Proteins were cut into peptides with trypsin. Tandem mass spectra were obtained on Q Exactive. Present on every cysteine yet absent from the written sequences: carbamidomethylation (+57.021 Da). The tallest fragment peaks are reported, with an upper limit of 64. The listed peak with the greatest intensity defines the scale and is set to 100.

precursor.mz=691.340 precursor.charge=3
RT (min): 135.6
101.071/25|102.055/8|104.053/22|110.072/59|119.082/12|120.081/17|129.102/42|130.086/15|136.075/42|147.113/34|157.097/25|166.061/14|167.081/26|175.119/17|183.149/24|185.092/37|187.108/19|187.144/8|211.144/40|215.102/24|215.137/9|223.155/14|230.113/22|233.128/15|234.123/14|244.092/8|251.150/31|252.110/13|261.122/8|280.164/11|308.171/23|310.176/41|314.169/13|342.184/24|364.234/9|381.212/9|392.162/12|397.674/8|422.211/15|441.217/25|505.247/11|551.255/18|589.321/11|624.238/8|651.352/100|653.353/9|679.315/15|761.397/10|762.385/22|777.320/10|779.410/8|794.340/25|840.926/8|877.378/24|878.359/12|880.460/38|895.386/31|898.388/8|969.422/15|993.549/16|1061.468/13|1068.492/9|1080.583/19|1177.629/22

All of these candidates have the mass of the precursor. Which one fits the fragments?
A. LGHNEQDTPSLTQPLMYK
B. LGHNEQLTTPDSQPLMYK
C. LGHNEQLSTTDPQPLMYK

The answer is A.

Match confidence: confident, 99%
Assigned peaks:
651.352  y5
110.072  Imm-H
129.102  y1-18
136.075  Imm-Y
310.176  y2
211.144  internal PL
880.460  y7
185.092  internal PS
147.113  y1
895.386  b8
167.081  internal PS-18
794.340  b7
101.071  Imm-Q
441.217  y3
157.097  internal PS-28
342.184  internal PLM
183.149  internal PL-28
877.378  b8-18
308.171  b3
1177.629  y10
762.385  y6-17
230.113  internal TQ
104.053  Imm-M
1080.583  y9
551.255  b5
993.549  y8
130.086  y1-17
422.211  b4
679.315  b6
252.110  internal HN
1061.468  b10-18
878.359  b8-17
505.247  internal PLMY
589.321  y10^2
777.320  b7-17
215.137  internal LT
244.092  internal NE
779.410  y6
102.055  Imm-E
187.144  internal LT-28
397.674  b7^2